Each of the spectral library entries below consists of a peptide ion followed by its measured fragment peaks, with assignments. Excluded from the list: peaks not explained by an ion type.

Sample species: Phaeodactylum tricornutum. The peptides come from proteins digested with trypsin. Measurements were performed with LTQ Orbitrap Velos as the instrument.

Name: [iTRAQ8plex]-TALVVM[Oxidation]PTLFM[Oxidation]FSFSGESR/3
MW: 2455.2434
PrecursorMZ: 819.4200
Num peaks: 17
305.209 219 cleaved tag
477.293 207 b2
590.377 528 b3
682.319 197 y6
689.446 999 b4
769.339 299 y7
788.514 712 b5
871.545 135 b6-CH4SO
916.414 454 y8
935.548 563 b6
1063.450 170 y9
1146.520 434 y10-CH4SO
1210.514 271 y10
1259.604 229 y11-CH4SO
1323.595 91 y11
1457.704 341 y13-CH4SO
1521.698 211 y13
ID confidence: near certain, 99%

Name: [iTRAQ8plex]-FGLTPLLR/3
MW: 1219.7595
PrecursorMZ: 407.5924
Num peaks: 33
143.117 37 internal-GL-CO
158.092 17 y1-NH3
171.112 24 internal-GL
175.119 199 y1
183.149 86 internal-PL-CO
211.144 83 internal-PL
215.138 18 internal-LT
249.673 292 y4++
271.177 66 y2-NH3
272.160 27 internal-GLT
288.202 104 y2
291.192 18 y5-H2O++
300.198 23 y5++
324.228 21 internal-PLL
347.737 15 y6-H2O++
376.243 21 y7-H2O++
384.261 22 y3-NH3
401.287 235 y3
401.588 39 precursor-H2O+++
401.916 23 precursor-NH3+++
424.281 68 a1
452.277 231 b1
481.311 93 a2
498.339 999 y4
509.298 791 b2
581.372 23 y5-H2O
594.386 165 a3
599.387 189 y5
622.383 279 b3
694.457 28 y6-H2O
723.424 26 b4
751.481 107 y7-H2O
769.492 66 y7
ID confidence: near certain, 99%

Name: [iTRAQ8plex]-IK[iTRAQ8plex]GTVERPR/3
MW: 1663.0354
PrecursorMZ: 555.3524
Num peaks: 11
175.119 164 y1
214.641 78 y3++
272.172 173 y2
418.292 224 b1
425.798 112 b2++
428.273 74 y3
549.346 331 precursor-H2O+++
549.675 999 precursor-NH3+++
615.361 88 y8-NH3++
623.877 321 y8++
814.454 109 y7
ID confidence: near certain, 98%